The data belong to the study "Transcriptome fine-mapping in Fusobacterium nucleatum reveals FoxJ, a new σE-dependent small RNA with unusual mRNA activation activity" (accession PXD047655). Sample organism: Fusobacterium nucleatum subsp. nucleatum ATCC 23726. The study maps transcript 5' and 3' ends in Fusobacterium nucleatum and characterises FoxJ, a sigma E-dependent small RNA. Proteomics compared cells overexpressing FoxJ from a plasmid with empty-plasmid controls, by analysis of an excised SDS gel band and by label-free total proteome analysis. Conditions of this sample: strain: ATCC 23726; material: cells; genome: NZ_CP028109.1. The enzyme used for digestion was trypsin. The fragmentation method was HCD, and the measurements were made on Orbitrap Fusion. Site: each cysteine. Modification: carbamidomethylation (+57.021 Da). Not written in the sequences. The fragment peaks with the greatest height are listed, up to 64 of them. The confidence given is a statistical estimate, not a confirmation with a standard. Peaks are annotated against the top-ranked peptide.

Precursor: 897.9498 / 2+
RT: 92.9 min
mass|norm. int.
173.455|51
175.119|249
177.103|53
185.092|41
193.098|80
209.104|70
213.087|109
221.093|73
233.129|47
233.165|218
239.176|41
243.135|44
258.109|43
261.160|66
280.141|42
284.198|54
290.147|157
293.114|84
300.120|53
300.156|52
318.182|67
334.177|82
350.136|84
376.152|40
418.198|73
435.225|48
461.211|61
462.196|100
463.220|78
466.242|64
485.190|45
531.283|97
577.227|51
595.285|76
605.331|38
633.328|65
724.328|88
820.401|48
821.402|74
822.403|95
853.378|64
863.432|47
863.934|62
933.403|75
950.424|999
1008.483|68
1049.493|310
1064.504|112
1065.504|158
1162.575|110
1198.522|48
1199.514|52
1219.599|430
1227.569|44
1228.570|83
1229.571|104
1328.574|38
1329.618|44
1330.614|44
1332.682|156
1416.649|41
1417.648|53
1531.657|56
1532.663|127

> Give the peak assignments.
| m/z | ion |
|---|---|
| 175.119 | y1+ |
| 466.242 | y3+ |
| 595.285 | y4+ |
| 724.328 | y5+ |
| 853.378 | y6+ |
| 950.424 | y7+ |
| 1049.493 | y8+ |
| 1162.575 | y9+ |
| 1219.599 | y10+ |
| 1332.682 | y11+ |
| 334.177 | b3+ |
| 463.220 | b4+ |
| 633.328 | b6+ |
| 933.403 | y7-NH3+ |
| 435.225 | a4+ |
| 605.331 | a6+ |
| 193.098 | int(GY-CO) |
| 221.093 | int(GY) |
| 243.135 | int(EL) |
| 284.198 | int(LGL) |
| 293.114 | int(YE) |
| 300.156 | int(ELG) |
| 350.136 | int(GYE) |
| 485.190 | int(PEEE) |

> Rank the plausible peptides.
LGYELGLVPEEEYQR
Certainty: confident

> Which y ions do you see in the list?
y1, y3, y4, y5, y6, y7, y8, y9, y10 and y11.

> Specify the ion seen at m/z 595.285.
The peak at m/z 595.285 comes from y4+, that is, the last 4 residues (EYQR), charge 1+.

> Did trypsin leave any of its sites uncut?
Zero.

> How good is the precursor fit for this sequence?
m/z calculated: 897.9491. Resulting error: +0.8 ppm.